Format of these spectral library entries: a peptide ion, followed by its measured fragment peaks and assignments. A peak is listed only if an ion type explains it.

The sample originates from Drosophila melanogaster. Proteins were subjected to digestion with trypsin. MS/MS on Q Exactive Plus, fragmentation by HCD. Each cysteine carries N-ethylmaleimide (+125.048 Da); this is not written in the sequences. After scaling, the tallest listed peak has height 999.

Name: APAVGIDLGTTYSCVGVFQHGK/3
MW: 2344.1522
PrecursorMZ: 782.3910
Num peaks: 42
169.10 519 b2
171.11 122 internal AV
204.13 150 y2
228.13 165 internal AVG
240.13 526 b3
256.17 283 internal VGV
268.17 192 internal PAV
276.13 114 internal FQ
286.14 117 internal GID
311.21 269 a4
325.19 83 internal PAVG
339.20 257 b4
341.19 239 y3
386.71 85 y7^2+
396.23 82 b5
469.25 124 y4
509.31 114 b6
550.27 98 y9^2+
593.79 141 y10^2+
616.32 380 y5
624.34 91 b7
715.39 107 y6
737.43 193 b8
758.71 231 y21^3+
772.41 999 y7
804.88 94 y14^2+
861.42 82 y15^2+
871.48 322 y8
895.49 78 b10
918.93 166 y16^2+
978.53 191 b11-18
996.54 121 b11
1003.99 452 y18^2+
1053.52 305 y19^2+
1089.04 241 y20^2+
1099.54 278 y9
1186.57 475 y10
1228.63 144 b13-18
1349.63 237 y11
1450.68 113 y12
1451.68 119 y12 isotope
1608.75 140 y14
P(correct): 0.99